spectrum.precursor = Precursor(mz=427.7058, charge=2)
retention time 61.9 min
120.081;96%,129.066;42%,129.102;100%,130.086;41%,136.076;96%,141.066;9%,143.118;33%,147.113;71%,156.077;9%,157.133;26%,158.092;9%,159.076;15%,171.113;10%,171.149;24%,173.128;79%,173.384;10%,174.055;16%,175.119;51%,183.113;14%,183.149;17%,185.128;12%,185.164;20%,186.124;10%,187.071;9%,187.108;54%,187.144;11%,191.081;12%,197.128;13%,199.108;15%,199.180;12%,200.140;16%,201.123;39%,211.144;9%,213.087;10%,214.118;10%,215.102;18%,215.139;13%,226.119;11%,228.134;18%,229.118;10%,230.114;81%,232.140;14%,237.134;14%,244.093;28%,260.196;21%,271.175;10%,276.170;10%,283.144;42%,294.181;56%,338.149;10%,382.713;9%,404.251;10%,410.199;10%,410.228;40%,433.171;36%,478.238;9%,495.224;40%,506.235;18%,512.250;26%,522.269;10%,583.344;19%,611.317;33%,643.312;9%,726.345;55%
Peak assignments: 147.113 -> y1; 294.181 -> y2; 512.250 -> y3; 611.317 -> y4; 726.345 -> y5; 129.066 -> b2; 244.093 -> b3; 129.102 -> y1-H2O; 130.086 -> y1-NH3; 276.170 -> y2-H2O; 495.224 -> y3-NH3; 433.171 -> int(DVW(diox)); 120.081 -> Imm-F
Best match: GADVW(diox)FK - 0.90
Modifications: dioxidation on W5; Elemental formula: C40H55N9O12; Theoretical neutral mass: 853.3970 Da; Backbone bonds with an ion: 5 of 6; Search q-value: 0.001; Residues whose order the peaks leave open: G1-A2

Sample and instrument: Conditions of this sample: organism: human gut microbiota; material: fecal microbes (stool). Protease used: trypsin. Setup: Orbitrap Fusion, HCD.